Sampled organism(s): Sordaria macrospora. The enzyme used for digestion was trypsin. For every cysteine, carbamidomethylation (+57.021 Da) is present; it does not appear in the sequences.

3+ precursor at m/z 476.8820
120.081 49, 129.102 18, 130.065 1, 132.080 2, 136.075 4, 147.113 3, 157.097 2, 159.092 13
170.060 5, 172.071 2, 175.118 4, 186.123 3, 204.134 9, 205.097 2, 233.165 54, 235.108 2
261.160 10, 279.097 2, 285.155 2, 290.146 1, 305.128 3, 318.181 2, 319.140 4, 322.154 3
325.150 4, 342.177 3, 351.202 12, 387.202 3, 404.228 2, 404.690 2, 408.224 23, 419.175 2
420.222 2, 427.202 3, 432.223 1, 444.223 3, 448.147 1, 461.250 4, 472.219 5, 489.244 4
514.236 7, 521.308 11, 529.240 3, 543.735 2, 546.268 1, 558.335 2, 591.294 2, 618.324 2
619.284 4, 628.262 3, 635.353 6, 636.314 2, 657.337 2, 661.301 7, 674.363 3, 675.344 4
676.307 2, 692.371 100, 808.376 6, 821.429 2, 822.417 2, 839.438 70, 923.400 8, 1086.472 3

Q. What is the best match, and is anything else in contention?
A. GVWYDFFSHDR
Match confidence: 99%

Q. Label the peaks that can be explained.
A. immonium F (120.081) | a2 (129.102) | immonium Y (136.075) | b2 (157.097) | immonium W (159.092) | y1 (175.118) | y2 (290.146) | y5-H2O++ (322.154) | y6++ (404.690) | y3 (427.202) | y4 (514.236) | y8++ (543.735) | y9-NH3++ (628.262) | y5 (661.301) | y6 (808.376) | y7 (923.400) | y8 (1086.472)

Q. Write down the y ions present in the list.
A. y1, y2, y3, y4, y5, y6, y7 and y8.

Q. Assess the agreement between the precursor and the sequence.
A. The mass error is -1.2 ppm, as the calculated m/z is 476.8826.

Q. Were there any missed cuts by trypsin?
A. The peptide contains none.